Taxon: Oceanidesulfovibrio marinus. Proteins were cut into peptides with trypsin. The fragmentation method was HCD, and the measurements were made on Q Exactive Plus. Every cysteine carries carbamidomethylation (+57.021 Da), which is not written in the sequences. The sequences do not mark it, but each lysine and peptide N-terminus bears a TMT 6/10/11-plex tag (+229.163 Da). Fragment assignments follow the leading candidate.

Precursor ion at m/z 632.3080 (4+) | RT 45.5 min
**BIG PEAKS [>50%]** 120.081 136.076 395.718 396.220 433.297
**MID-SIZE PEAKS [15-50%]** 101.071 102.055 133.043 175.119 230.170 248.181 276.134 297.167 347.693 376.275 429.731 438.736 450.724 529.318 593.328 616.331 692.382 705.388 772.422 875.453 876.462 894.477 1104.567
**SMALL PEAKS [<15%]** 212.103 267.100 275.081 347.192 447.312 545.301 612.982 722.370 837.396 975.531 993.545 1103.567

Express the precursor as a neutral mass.
2525.203 Da = 4 × (m/z − 1.00728).

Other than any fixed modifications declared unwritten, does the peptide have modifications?
No, none to report.

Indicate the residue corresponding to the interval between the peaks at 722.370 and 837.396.
The interval measures 115.026 and matches aspartate (D), residue mass 115.027.

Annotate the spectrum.
376.28,y1
433.30,y2
593.33,y3
297.17,y3^2
722.37,y4
837.40,y5
529.32,b3
692.38,b4
894.48,b6
993.55,b7
876.46,b6-H2O
975.53,b7-H2O
275.08,internal-CGG
276.13,internal-FQ
101.07,immonium Q
102.06,immonium E
120.08,immonium F
133.04,immonium C(cam)
136.08,immonium Y
230.17,tag ion

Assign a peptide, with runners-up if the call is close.
ELGYTTVFQCGGFDECGK
Conf.: 99%

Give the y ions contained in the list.
y1, y2, y3, y4 and y5.